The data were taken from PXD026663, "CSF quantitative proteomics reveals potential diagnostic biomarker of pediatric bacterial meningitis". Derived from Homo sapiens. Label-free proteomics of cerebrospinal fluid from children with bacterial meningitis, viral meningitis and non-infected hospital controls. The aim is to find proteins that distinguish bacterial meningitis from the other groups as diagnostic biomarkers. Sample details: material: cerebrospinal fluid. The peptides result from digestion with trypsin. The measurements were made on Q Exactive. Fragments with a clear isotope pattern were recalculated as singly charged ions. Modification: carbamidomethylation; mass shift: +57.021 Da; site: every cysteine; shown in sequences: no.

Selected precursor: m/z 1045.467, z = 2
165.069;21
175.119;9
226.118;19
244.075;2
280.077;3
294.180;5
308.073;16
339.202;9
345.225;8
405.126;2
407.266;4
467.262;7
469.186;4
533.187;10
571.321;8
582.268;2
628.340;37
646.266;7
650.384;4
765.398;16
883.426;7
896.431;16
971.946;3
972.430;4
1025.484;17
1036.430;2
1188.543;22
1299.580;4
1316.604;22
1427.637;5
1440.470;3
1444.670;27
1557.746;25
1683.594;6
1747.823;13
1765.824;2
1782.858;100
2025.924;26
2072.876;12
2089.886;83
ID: M[+15.9949]CPQLQQYEMHGPEGLR [confident]
Modified residues: oxidation on M1 | Chemical formula: C87H136N26O28S3 | Calculated monoisotopic mass: 2088.9180 Da | Intensity explained: 69% | Cleavages seen: 14 of 16 | Protein: Alpha-2-macroglobulin (A2M, P01023) | Residues whose order the peaks leave open: P13-E14, G15-L16
Explained peaks: 175.12 y(1) | 226.12 internal PQ | 244.08 b(2)-CH4SO | 280.08 a(2) | 308.07 b(2) | 339.20 internal PQL | 345.23 y(3) | 405.13 b(3) | 467.26 internal PQLQ | 469.19 b(4)-CH4SO | 533.19 b(4) | 571.32 y(5) | 582.27 b(5)-CH4SO | 628.34 y(6) | 646.27 b(5) | 765.40 y(7) | 883.43 y(15)-NH3(2+) | 896.43 y(8) | 971.95 y(16)(2+) | 1025.48 y(9) | 1188.54 y(10) | 1299.58 y(11)-NH3 | 1316.60 y(11) | 1427.64 y(12)-NH3 | 1444.67 y(12) | 1557.75 y(13) | 1765.82 y(15)-NH3 | 1782.86 y(15)